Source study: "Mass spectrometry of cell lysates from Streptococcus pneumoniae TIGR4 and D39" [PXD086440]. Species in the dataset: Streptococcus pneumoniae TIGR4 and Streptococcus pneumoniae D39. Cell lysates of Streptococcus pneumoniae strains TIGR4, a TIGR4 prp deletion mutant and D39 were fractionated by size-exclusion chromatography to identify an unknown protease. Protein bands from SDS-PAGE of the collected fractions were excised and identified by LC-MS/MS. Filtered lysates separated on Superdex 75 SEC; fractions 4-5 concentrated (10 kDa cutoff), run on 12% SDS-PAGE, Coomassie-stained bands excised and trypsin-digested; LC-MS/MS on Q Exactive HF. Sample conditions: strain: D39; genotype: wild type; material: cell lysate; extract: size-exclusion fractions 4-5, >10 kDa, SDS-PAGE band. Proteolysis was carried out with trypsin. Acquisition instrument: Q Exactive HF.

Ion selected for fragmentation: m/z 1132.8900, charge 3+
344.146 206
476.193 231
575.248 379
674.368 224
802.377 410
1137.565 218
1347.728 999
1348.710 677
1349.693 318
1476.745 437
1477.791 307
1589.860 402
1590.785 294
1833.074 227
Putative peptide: SHHNVGGLPEDM(+15.99)QFELIEPLNTLYKDEVR (60%)
Observed mass: 3395.648 Da
Ions assigned: 344.146 is b3-18 | 476.193 is b4 | 674.368 is y11(2+) | 1347.728 is y11 | 1476.745 is y12 | 1589.860 is y13